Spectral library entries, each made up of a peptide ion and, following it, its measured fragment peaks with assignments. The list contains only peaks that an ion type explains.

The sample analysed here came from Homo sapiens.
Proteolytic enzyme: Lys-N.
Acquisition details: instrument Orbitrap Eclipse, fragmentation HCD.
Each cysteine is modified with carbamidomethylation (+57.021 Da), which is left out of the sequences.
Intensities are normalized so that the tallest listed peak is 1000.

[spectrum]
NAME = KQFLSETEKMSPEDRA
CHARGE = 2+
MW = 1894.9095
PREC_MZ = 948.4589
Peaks
239.151 | 205 <b2-H2O>; 240.133 | 702 <b2-NH3>; 246.156 | 328 <y2>; 257.160 | 192 <b2>; 361.179 | 342 <y3>; 587.275 | 427 <y5>; 674.311 | 375 <y6>; 805.346 | 687 <y7>; 820.385 | 623 <y14(2+)>; 875.899 | 383 <y15-NH3(2+)>;
884.415 | 326 <y15(2+)>; 933.443 | 469 <y8>; 939.455 | 738 <p-H2O(2+)>; 1091.573 | 221 <b9>; 1163.539 | 447 <y10>; 1292.575 | 370 <y11>; 1379.609 | 1000 <y12>; 1492.685 | 530 <y13>; 1639.766 | 715 <y14>
Confidence in the match: very strong, 99%